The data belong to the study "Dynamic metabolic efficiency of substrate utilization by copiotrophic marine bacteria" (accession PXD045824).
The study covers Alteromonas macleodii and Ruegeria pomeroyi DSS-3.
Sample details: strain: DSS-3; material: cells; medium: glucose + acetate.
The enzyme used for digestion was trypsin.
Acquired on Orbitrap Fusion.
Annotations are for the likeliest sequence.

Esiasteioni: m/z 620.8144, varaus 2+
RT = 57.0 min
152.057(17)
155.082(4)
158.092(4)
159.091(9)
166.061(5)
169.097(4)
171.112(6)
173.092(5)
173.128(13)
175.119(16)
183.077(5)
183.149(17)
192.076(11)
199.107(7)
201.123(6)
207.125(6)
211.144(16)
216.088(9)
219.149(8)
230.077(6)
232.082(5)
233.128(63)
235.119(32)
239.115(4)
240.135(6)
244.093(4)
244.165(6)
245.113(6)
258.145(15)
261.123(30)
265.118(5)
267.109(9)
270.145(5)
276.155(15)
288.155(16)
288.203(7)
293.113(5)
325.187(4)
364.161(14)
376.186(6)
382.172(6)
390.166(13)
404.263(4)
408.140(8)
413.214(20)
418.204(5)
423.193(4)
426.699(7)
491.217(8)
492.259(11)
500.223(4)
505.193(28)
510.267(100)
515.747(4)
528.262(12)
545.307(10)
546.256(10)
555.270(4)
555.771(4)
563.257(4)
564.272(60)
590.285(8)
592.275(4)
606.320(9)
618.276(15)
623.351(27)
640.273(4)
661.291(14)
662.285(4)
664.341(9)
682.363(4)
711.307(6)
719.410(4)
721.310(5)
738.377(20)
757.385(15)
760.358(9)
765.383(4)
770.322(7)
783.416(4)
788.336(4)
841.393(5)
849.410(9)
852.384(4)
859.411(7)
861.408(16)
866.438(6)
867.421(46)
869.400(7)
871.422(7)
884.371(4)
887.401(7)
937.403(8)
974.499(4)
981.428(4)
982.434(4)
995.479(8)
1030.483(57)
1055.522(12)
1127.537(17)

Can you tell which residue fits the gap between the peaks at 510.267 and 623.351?
Peak-to-peak difference 113.084; matches leucine or isoleucine (L/I), residue mass 113.084.

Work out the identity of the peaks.
y2 +EK 276.155, y3 +H 413.214, y4 +P 510.267, y5 +I 623.351, y6 +D 738.377, y7 +E 867.421, y8 +Y 1030.483, y8++ 515.747, y9 +P 1127.537, y9++ 564.272, b2 +IP 211.144, b5 +YED 618.276, y2-H2O 258.145, y4-H2O 492.259, y5-NH3 606.320, y7-H2O 849.410, y9-H2O++ 555.270, a2 183.149, a5 590.285, PHE internal 364.161, PYE internal 390.166, YED internal 408.140, PYED internal 505.193, y9-H2O++ iso1 555.771

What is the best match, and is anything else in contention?
IPYEDIPHEK - confident
Apparently also in the isolation window: NDDGSLSIGGGTTHAEVAR [z=3] - y1 175.119, b2 230.077, y5 545.307, y6 682.363, y7 783.416, y11 1055.522